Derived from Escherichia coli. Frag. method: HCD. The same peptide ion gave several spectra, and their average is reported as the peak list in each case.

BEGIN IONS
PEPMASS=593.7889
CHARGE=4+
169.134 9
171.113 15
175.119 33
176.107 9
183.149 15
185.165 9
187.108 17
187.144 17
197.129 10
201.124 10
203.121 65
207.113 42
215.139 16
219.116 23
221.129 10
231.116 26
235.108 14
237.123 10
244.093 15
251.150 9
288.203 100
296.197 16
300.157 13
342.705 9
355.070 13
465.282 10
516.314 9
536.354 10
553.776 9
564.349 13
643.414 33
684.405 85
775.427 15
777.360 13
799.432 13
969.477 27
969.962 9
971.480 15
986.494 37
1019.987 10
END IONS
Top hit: VSFTYNDHVMHELDPALDLR
Estimated confidence: highly likely, 90%
Runners-up: none close
Theoretical neutral mass: 2371.1267 Da
Protein: Uncharacterized protein YidR (yidR, P31455)
Residues: 150-169
Organism: Escherichia coli
Assigned peaks: 288.203 y2; 684.405 y6; 175.119 y1; 187.108 b2; 300.157 internal ALD; 799.432 y7; 1019.987 y17++; 516.314 y4; 342.705 y6++